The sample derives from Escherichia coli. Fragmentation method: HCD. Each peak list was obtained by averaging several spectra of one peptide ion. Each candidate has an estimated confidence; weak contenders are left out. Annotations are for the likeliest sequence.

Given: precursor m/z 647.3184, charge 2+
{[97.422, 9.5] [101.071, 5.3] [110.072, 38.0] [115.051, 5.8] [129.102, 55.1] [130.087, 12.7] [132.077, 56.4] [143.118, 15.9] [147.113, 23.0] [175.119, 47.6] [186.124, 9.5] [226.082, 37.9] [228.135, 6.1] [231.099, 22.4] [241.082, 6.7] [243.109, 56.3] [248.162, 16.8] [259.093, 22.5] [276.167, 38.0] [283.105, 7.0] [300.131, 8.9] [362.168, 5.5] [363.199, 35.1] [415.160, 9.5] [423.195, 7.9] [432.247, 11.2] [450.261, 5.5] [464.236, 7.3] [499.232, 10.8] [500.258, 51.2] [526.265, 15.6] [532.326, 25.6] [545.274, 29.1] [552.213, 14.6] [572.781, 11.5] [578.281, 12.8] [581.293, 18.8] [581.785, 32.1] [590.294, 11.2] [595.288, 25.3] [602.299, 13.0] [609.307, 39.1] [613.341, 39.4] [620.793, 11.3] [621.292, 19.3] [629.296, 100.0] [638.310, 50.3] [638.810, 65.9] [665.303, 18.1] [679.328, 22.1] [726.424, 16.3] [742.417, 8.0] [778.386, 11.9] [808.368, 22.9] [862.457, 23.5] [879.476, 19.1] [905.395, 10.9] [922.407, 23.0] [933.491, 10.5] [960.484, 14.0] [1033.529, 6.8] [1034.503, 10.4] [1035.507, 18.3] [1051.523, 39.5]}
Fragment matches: 175.12 is y1+; 276.17 is y2+; 363.20 is y3+; 500.26 is y4+; 613.34 is y5+; 726.42 is y6+; 879.48 is y7+; 1051.52 is y9+; 526.27 is y9++; 590.29 is y10++; 243.11 is b2+; 300.13 is b3+; 415.16 is b4+; 862.46 is y7-NH3+; 1034.50 is y9-NH3+; 581.29 is y10-H2O++; 581.79 is y10-NH3++; 226.08 is b2-NH3+; 283.11 is b3-NH3+; 638.31 is prec-H2O++; 638.81 is prec-NH3++; 101.07 is imm Q; 110.07 is imm H
Call: NQGDH(ox)LLHSTR
Estimated probability: 98%
Alternatives: none in contention
Modifications: oxidation on H5
Elemental formula: C52H84N20O19
Theoretical neutral mass: 1292.6222 Da
Protein match: Chaperone protein DnaK (dnaK, P0A6Y8)
Organism: Escherichia coli
Stretches of unproven order: none